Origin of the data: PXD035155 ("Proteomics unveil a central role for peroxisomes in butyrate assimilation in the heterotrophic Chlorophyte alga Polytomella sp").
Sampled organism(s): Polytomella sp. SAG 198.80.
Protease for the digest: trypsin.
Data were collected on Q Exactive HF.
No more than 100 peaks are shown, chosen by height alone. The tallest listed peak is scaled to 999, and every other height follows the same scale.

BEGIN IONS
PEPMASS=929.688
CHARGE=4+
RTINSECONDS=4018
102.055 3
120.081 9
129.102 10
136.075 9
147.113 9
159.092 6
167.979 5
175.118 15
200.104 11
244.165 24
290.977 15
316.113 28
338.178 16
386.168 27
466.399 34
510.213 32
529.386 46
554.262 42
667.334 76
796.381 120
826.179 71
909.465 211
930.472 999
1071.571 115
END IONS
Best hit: DAAQISM[Oxidation]GTEISQDDLSNIQM[Oxidation]LADQVIELSEYR
Confidence: tentative, 60%
What each peak is: imm(E) (102.055), imm(Y) (136.075), y1 (175.118), int. AQ (200.104), y2 (338.178), b4 (386.168), y4 (554.262), y5 (667.334), y6 (796.381), y7 (909.465)